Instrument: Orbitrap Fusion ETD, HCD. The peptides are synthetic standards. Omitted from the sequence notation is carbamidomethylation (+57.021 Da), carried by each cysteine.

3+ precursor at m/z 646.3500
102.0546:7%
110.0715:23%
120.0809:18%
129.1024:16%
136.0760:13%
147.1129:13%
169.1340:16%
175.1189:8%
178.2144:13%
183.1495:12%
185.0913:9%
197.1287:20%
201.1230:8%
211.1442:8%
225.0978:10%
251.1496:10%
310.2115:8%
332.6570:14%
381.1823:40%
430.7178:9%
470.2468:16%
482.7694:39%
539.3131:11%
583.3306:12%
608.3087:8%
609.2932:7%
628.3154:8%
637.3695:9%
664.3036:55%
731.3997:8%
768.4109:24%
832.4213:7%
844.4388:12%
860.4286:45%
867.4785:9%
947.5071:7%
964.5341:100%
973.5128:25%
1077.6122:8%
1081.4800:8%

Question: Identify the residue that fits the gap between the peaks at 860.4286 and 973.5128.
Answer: The residue matching the gap of 113.0842 is leucine or isoleucine (L/I), residue mass 113.0841.

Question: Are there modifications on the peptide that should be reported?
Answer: Nope.

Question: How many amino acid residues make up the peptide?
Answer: 19 residues.

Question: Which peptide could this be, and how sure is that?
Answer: SSHPSPAPVLPVNALGHTR [firm, 99%]

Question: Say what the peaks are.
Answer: imm(H) (110.0715), int(PV-28) (169.1340), y1 (175.1189), int(LP-28) (183.1495), int(PS) (185.0913), int(PV) (197.1287), int(LP) (211.1442), int(SH) (225.0978), int(PVL) (310.2115), b7^2+ (332.6570), b8^2+ (381.1823), b9^2+ (430.7178), y4 (470.2468), y9^2+ (482.7694), y10^2+ (539.3131), y5 (583.3306), y12^2+ (637.3695), b7 (664.3036), y7 (768.4109), a9 (832.4213), b9 (860.4286), y8 (867.4785), y9-17 (947.5071), y9 (964.5341), b10 (973.5128), y10 (1077.6122)

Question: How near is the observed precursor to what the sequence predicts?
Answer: From the calculated m/z, 646.3499, an error of +0.1 ppm follows.

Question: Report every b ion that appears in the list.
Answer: b7, b8, b9 and b10.

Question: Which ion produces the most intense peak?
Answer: The ion at m/z 964.5341 is y9, corresponding to the last 9 residues (PVNALGHTR), charge 1+.

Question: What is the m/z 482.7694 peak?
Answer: It is y9^2+ at m/z 482.7694: the last 9 residues (PVNALGHTR), charge 2+.